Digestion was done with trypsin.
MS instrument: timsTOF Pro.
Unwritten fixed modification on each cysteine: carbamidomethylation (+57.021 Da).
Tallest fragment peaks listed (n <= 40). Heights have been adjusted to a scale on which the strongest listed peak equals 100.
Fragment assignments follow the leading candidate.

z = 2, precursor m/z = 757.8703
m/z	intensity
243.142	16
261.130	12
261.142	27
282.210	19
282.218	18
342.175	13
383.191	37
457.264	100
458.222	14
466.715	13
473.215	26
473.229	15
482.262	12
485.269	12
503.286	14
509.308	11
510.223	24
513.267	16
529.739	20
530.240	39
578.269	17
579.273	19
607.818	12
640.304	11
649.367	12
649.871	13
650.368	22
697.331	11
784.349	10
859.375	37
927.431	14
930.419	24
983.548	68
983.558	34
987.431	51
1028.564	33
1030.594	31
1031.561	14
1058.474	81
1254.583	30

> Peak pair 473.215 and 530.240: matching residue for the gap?
Delta = 57.025; match: glycine (G) (residue mass 57.021).

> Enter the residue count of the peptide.
Number of residues: 17.

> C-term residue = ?
The residue is glutamate (E).

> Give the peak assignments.
261.14 = y2+; 342.18 = b5+; 457.26 = y4+; 473.22 = b6+; 530.24 = b7+; 859.38 = b10+; 930.42 = b11+; 987.43 = b12+; 1058.47 = b13+; 1254.58 = b15+

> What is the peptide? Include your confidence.
AAGAAMGPTMAGAPVIE (0.99)

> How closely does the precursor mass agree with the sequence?
Error in ppm: -0.6 (calculated m/z 757.8707).

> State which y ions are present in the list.
y2 and y4.